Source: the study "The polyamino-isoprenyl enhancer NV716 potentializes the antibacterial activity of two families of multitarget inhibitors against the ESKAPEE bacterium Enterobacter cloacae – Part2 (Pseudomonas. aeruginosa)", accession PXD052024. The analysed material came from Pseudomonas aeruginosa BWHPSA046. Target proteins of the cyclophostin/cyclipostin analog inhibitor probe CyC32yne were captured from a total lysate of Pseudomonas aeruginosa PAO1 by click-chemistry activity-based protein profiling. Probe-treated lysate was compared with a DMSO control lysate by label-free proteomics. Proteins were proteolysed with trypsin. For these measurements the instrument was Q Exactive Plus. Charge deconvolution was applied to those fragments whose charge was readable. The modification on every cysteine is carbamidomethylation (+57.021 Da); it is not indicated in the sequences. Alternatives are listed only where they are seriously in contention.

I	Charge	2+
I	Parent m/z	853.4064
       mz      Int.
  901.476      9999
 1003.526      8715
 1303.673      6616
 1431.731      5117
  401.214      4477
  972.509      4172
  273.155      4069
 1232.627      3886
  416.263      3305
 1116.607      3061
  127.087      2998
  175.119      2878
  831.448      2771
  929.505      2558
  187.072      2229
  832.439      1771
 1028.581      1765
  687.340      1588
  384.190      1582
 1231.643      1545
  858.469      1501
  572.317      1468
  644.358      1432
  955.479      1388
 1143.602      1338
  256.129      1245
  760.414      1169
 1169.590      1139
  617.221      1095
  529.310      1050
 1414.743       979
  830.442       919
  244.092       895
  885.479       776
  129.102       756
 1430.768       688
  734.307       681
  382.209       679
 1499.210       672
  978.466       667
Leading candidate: GEGEFDVATIDK[Carbamyl]PER (very likely)
Mods: carbamylation on K12
Molecular formula: C72H112N20O28
Calculated monoisotopic mass: 1704.7955 Da
Mass error: +1.6 ppm
Explained intensity: 35%
Bonds covered: 8 of 14
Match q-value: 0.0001
Protein's organism: Pseudomonas aeruginosa
Order taken from the database: G1-E2, E4-V7, T9-I10, P13-E14
What each peak is: 175.12 = y1, 401.21 = y3, 572.32 = y4, 687.34 = y5, 901.48 = y7, 972.51 = y8, 187.07 = b2, 244.09 = b3, 734.31 = b7, 384.19 = y3-NH3, 955.48 = y8-NH3, 1169.59 = y10-NH3, 617.22 = b6-H2O